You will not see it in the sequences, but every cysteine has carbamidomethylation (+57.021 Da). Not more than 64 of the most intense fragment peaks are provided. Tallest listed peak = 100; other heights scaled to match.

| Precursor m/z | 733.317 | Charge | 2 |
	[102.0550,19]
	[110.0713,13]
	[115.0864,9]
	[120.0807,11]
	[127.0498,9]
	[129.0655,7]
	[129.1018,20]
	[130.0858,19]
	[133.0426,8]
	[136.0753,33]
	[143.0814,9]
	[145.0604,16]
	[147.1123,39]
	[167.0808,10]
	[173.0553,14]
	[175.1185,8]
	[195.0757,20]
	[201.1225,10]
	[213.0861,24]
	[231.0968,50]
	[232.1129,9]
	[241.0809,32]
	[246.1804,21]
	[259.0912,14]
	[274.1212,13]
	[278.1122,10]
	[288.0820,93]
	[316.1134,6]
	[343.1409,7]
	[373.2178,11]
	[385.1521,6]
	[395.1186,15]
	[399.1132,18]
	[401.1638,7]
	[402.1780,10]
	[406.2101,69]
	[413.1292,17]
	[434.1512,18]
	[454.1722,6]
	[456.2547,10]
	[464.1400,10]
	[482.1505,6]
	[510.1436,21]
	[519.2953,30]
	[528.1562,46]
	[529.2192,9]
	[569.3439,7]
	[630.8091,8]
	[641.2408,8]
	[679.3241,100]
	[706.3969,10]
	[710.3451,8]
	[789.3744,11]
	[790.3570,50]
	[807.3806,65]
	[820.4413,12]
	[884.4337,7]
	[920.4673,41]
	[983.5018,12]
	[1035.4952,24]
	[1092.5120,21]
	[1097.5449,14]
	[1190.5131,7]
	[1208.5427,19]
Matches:
- EEDGDLQCLCVK (almost certain)
Explained intensity: 68%; Bonds covered: 10 of 11; Neutral mass: 1464.619 Da; Specificity: one end was not made by the enzyme; Order not shown by the fragments: none
Ions assigned: a1 at 102.0550, y1-H2O at 129.1018, y1-NH3 at 130.0858, imm. C(cam) at 133.0426, DG-CO internal at 145.0604, y1 at 147.1123, DG internal at 173.0553, a2 at 231.0968, b2-H2O at 241.0809, y2 at 246.1804, b2 at 259.0912, CL internal at 274.1212, DGD internal at 288.0820, DGDL internal at 401.1638, LQC internal at 402.1780, y3 at 406.2101, b4-H2O at 413.1292, CLC internal at 434.1512, y4 at 519.2953, b5-H2O at 528.1562, b6-H2O at 641.2408, y5 at 679.3241, y6-NH3 at 790.3570, y6 at 807.3806, y7 at 920.4673, y8 at 1035.4952, y9 at 1092.5120, y10-NH3 at 1190.5131

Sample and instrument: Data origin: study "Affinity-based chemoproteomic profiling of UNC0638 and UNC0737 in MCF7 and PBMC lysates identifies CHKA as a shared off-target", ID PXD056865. The biological source of the sample is Homo sapiens. For digestion, trypsin was used. Instrument for these spectra: Q Exactive. Charge deconvolution was applied to those fragments whose charge was readable.